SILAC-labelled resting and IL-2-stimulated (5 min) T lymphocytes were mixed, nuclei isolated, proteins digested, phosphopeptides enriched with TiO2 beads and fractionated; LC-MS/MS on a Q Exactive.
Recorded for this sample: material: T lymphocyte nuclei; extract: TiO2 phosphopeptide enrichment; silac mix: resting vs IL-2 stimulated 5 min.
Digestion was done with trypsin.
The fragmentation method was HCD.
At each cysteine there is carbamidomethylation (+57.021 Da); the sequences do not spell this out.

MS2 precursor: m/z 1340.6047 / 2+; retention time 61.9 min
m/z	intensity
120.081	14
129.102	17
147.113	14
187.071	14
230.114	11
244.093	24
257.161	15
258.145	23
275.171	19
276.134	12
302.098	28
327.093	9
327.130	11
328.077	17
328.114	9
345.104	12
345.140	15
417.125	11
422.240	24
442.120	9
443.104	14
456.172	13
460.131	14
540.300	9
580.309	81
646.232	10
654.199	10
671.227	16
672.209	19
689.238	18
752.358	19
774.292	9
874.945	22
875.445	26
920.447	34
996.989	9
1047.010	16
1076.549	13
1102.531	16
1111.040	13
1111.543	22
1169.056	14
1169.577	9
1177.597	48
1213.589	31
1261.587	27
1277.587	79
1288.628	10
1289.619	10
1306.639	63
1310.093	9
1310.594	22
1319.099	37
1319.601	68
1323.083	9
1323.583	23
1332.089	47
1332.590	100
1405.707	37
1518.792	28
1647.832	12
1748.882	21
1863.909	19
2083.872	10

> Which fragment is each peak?
y(1) 147.11, y(2) 275.17, y(3) 422.24, y(5) 580.31, y(7) 752.36, y(9) 920.45, y(10) 1076.55, y(11) 1177.60, y(12) 1306.64, y(13) 1405.71, y(14) 1518.79, y(15) 1647.83, y(16) 1748.88, y(16)++ 874.95, y(17) 1863.91, y(19)++ 1047.01, y(20)++ 1111.04, y(23)++ 1261.59, b(3) 345.10, b(4) 460.13, b(6) 689.24, y(1)-H2O 129.10, y(2)-H2O 257.16, y(2)-NH3 258.15, y(12)-H2O 1288.63, y(12)-NH3 1289.62, y(20)-NH3++ 1102.53, b(3)-H2O 327.09, b(4)-H2O 442.12, b(6)-H2O 671.23, b(6)-NH3 672.21, b(19)-NH3 2083.87, p-NH3++ 1332.09, int(GE) 187.07, int(QT) 230.11, int(DQ) 244.09, int(FQ) 276.13, int(GED) 302.10, int(DQT-H2O) 327.13, int(DQT) 345.14, Imm-F 120.08, y(16)++ 13C 875.45, y(20)++ 13C 1111.54, p-NH3++ 13C 1332.59

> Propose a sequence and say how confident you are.
(+43.01)-DGEDQTQDTELVETRPAGDGTFQK
Estimated probability: 99%
Alternatives: n/a

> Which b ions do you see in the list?
b3, b4 and b6.

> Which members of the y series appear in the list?
y1, y2, y3, y5, y7, y9, y10, y11, y12, y13, y14, y15, y16, y17, y19, y20 and y23.